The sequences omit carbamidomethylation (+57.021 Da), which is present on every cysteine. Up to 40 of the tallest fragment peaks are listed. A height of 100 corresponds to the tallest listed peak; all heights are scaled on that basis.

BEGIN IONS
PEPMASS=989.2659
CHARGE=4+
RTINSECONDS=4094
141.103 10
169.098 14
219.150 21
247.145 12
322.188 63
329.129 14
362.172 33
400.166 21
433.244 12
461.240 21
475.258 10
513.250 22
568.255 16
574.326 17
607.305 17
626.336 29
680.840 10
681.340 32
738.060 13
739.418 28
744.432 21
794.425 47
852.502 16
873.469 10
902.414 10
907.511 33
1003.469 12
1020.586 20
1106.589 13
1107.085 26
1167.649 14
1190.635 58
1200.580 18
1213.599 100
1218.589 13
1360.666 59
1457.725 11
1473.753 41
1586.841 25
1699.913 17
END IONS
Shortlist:
* FVDVLGLEEESLGSVPAPACALLLLFPLTAQHEN[+0.9840]FR	85%
Elemental formula: C181H281N43O54S | Calculated monoisotopic mass: 3953.0285 Da | Intensity explained: 80% | From protein: Ubiquitin carboxyl-terminal hydrolase isozyme L1 (UCHL1, P09936) | Protein positions: 28-63 | Organism: Homo sapiens | Precursor neutral mass: 3953.034 Da | Order taken from the database: F1-V2, G6-L7, E9-S11, L12-V15, P16-A17, P18-L22, P27-L28, A30-N34, F35-R36
Ion assignments: PA-CO internal = 141.103; PA internal = 169.098; a2+ = 219.150; b2+ = 247.145; y2+ = 322.188; PAC internal = 329.129; b3+ = 362.172; APAC internal = 400.166; a4+ = 433.244; b4+ = 461.240; PACAL internal = 513.250; PAPACA internal = 568.255; b5+ = 574.326; y10++ = 607.305; PACALL internal = 626.336; y11++ = 680.840; y19+++ = 738.060; b7+ = 744.432; b8+ = 873.469; y7+ = 902.414; y8+ = 1003.469; y19++ = 1106.589; y19++ isotope = 1107.085; y21++ = 1190.635; b11-H2O+ = 1200.580; y10+ = 1213.599; b11+ = 1218.589; y11+ = 1360.666; b14-H2O+ = 1457.725; y12+ = 1473.753; y13+ = 1586.841; y14+ = 1699.913

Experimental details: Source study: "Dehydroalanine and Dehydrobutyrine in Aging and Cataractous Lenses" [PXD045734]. The sample was obtained from Homo sapiens. Sample conditions: material: lens fiber cells; extract: urea-insoluble fraction; lens region: inner nucleus. The proteins underwent trypsin digestion. Mass spectrometer: Q Exactive. Fragmentation method: HCD.